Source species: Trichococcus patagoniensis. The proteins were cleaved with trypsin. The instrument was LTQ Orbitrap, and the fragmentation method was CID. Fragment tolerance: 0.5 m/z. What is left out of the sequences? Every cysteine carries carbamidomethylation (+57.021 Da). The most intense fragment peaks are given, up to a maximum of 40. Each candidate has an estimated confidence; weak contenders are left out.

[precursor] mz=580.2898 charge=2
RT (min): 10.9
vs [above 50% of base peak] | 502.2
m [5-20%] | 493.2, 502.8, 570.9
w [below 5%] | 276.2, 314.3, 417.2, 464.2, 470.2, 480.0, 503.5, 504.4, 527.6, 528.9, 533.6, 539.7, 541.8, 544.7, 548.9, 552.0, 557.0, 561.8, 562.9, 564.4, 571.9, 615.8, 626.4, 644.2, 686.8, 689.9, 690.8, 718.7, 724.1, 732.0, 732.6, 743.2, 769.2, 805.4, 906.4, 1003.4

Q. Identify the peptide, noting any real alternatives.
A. GVPTDSSVNQR
Estimated confidence: near certain

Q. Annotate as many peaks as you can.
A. y9-18(2+) = 493.2, y9(2+) = 502.2, b6 = 557.0, p-18(2+) = 570.9, b8 = 743.2, y7 = 805.4, y8 = 906.4, y9 = 1003.4